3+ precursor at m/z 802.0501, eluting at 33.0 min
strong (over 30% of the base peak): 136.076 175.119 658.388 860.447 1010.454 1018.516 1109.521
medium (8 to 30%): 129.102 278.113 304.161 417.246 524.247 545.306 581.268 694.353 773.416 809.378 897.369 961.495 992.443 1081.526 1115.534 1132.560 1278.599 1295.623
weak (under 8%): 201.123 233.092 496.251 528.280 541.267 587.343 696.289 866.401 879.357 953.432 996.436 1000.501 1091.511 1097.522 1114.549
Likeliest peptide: ISGEHGLDGSGVYNGTSDLQLER
Chance of being right: 0.99
Elemental formula: C100H158N30O39 | Theoretical neutral mass: 2403.1302 Da | Explained intensity: 88%
Peak labels: y1+ (175.119) | y2+ (304.161) | y3+ (417.246) | y4+ (545.306) | y5+ (658.388) | y6+ (773.416) | y7+ (860.447) | y8+ (961.495) | y9+ (1018.516) | y10+ (1132.560) | y11+ (1295.623) | b2+ (201.123) | b5+ (524.247) | b6+ (581.268) | b7+ (694.353) | b8+ (809.378) | b9+ (866.401) | b10+ (953.432) | b11+ (1010.454) | b12+ (1109.521) | y4-NH3+ (528.280) | y9-H2O+ (1000.501) | y10-H2O+ (1114.549) | y11-NH3+ (1278.599) | b11-H2O+ (992.443) | b12-H2O+ (1091.511) | a5+ (496.251) | a12+ (1081.526) | int(YN) (278.113) | immonium Y (136.076)

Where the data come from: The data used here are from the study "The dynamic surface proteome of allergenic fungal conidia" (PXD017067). Sample details: organism: Alternaria alternata; material: resting conidia. Enzyme used for proteolysis: trypsin. Data acquired on Q Exactive.